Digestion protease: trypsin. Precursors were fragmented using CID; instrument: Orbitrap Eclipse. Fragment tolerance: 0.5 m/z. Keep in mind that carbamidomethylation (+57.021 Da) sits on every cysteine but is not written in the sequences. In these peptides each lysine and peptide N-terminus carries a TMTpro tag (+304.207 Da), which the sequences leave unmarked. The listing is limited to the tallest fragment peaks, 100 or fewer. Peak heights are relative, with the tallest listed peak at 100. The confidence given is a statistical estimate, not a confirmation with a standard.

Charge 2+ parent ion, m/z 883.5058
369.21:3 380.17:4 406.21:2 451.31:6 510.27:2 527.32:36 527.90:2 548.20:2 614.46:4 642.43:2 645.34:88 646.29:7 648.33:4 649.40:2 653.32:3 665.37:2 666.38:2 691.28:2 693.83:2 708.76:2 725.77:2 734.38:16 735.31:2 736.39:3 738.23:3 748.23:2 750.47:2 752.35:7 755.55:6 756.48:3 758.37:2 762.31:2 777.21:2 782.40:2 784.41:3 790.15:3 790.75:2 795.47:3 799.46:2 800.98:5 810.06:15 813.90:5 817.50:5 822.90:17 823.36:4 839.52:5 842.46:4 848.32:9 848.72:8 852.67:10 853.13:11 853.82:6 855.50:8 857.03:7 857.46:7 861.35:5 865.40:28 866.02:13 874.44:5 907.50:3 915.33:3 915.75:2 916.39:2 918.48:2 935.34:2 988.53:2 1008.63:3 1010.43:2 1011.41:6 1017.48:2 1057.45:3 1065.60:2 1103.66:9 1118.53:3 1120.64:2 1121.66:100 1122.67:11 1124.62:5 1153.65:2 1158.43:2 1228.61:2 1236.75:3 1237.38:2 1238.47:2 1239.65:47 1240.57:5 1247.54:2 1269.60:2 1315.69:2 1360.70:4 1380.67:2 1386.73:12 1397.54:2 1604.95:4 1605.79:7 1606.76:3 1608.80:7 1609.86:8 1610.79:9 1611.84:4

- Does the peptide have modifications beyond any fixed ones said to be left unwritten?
  Nope.

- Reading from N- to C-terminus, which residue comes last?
  Arginine, written R.

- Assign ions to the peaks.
  527.32 (y5), 755.55 (y7 +LD), 918.48 (y8 +Y), 1118.53 (y10 +SL), 1247.54 (y11 +E), 1360.70 (y12 +L), 648.33 (b3 +TLE), 848.32 (b5 +SL), 1011.41 (b6 +Y), 1124.62 (b7 +L), 1239.65 (b8 +D), 756.48 (y7 iso1), 1240.57 (b8 iso1)

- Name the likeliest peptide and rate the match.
  TLESLYLDPLAAR
Confidence: 99%
Other candidates: nothing close

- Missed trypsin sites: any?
  No missed sites.

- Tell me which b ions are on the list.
  b3, b5, b6, b7 and b8.